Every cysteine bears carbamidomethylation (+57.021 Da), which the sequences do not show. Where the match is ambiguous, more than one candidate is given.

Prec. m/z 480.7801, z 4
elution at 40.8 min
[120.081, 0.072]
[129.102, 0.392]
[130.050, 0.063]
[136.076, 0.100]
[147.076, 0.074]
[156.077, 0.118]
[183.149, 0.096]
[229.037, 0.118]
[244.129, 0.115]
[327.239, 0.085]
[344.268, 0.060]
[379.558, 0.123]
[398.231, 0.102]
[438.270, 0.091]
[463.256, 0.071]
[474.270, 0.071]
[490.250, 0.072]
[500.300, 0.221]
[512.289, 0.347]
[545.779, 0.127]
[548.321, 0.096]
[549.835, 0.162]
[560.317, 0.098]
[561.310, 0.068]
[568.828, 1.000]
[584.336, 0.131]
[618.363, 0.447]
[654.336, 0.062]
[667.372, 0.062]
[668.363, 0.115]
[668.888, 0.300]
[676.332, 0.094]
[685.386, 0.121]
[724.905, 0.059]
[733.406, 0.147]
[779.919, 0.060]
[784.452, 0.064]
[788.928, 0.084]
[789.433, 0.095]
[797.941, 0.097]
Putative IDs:
1. KVVQETVLVEERRVVH: almost certain, 99%
Formula: C84H146N26O25 | Monoisotopic mass: 1919.0952 Da | Share of listed intensity explained: 61% | Bonds covered: 8 of 15 | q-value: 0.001 | Protein: Band 4.1-like protein 3 (EPB41L3, Q9Y2J2) | Protein positions: 850-865 | Precursor neutral mass: 1919.091 Da | Cleavage: one end was not made by the enzyme | Residues the ladder does not order: K1-V3, V9-E10, E11-V15
Fragment matches:
ion	m/z
y1	156.077
b3	327.239
y9 3+	379.558
y6 2+	398.231
b4-NH3	438.270
y8 2+	512.289
y9-NH3 2+	560.317
y9 2+	568.828
b5	584.336
y10 2+	618.363
b6-H2O	667.372
b6-NH3	668.363
y11 2+	668.888
b6	685.386
y12-NH3 2+	724.905
y12 2+	733.406
b7	784.452
y13-NH3 2+	788.928
y13-NH3 2+ isotope	789.433

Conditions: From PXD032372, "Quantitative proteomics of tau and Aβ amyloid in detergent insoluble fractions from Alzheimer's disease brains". Derived from Homo sapiens. Experimental condition: material: frontal cortex; clinical group: Alzheimer's disease. Protease for the digest: Lys-N. Instrument used: Orbitrap Eclipse. Fragmentation used: HCD.